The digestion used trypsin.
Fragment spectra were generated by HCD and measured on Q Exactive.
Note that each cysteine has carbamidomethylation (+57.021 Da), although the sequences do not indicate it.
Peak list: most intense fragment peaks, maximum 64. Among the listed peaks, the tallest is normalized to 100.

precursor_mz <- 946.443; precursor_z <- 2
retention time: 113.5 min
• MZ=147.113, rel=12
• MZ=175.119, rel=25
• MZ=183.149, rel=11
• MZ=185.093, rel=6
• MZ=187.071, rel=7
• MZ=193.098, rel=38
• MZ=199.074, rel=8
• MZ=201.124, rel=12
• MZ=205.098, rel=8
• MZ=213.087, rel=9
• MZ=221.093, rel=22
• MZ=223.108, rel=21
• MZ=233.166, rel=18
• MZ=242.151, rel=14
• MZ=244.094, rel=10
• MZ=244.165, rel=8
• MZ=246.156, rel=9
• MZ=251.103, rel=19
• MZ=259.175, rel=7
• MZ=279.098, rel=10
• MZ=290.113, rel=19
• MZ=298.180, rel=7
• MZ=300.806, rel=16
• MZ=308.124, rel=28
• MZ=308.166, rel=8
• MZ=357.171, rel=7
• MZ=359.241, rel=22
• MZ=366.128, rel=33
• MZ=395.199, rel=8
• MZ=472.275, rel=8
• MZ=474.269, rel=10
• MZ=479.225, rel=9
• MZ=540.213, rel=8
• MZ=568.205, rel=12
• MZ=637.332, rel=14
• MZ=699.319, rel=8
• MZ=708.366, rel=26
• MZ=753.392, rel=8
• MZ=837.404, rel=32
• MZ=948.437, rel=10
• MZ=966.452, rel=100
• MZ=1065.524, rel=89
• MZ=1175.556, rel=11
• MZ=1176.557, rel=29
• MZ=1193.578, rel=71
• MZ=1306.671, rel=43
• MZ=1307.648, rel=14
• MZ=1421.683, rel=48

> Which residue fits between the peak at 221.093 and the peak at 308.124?
Subtraction gives 87.031, which matches the residue mass of serine (S) (87.032).

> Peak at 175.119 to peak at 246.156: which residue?
The peaks are 71.037 apart, matching alanine (A) with residue mass 71.037.

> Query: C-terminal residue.
Arginine (R).

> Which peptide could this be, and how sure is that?
GYSYDLQVEEAYDLAR
Confidence: very strong

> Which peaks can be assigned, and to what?
y1 175.119, a2 193.098, b2 221.093, internal-YS-CO 223.108, internal-LQ 242.151, y2 246.156, internal-YS 251.103, internal-YD 279.098, b3-H2O 290.113, b3 308.124, y3 359.241, internal-SYD 366.128, y4 474.269, b5-H2O 568.205, y5 637.332, y6 708.366, y7 837.404, y8-H2O 948.437, y8 966.452, y9 1065.524, y10-H2O 1175.556, y10-NH3 1176.557, y10 1193.578, y11 1306.671, y12 1421.683

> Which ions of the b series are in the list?
b2 and b3.